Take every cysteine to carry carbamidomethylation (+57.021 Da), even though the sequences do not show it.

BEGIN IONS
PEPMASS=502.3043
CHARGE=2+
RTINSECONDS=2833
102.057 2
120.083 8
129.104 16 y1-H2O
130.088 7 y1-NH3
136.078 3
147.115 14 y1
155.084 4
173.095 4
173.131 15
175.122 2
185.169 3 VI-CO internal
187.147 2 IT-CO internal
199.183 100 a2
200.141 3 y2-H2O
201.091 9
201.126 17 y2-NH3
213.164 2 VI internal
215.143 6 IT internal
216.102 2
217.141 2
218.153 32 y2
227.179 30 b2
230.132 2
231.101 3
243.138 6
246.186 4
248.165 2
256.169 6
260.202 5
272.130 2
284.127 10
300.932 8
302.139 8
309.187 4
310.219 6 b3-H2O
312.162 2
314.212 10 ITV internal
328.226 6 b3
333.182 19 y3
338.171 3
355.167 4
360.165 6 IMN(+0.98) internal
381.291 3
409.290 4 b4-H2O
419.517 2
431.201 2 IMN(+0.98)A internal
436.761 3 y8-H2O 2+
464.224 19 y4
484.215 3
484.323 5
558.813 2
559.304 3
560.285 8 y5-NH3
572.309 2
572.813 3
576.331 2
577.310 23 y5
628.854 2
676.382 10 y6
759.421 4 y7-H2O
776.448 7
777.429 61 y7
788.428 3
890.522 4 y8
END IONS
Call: LITVIMN(+0.98)AK
Match confidence: 99%
Modifications: deamidation on N7 | Bonds covered: 8 of 8 | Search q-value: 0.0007 | Neutral mass: 1002.594 Da | Order not shown by the fragments: none

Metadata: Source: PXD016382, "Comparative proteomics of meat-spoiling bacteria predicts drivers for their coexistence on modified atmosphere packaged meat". Conditions of this sample: material: bacterial cells; medium: meat simulation medium; time: exponential growth phase. Proteins were subjected to digestion with trypsin. The instrument in this experiment was Q Exactive HF-X; ions were fragmented by HCD.